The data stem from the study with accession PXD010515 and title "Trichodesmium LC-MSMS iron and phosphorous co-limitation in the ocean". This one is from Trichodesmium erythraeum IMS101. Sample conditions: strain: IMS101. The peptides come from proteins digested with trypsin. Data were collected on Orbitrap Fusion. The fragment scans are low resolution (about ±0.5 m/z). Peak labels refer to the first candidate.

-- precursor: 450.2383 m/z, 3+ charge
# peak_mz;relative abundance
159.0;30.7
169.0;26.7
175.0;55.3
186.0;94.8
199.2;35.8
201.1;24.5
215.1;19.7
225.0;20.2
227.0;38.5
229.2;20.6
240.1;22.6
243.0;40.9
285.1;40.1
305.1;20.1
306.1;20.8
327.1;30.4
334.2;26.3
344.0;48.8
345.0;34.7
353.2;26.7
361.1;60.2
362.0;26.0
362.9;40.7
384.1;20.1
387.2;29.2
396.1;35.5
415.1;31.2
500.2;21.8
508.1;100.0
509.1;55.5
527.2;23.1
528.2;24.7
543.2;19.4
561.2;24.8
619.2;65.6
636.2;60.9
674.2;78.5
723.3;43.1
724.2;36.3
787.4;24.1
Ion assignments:
y1+ 175.0
y2+ 361.1
y3+ 508.1
y4+ 636.2
y5+ 723.3
b2+ 186.0
b3+ 285.1
b5+ 527.2
y5-H2O++ 353.2
b2-NH3+ 169.0
imm W 159.0
Match: ANVLEVSQFWR (99%)
PTMs: none | Molecular formula: C62H93N17O17 | Precursor mass error: -0.3 ppm | Bond coverage: 8 of 10 | Order not shown by the fragments: A1-N2, L4-E5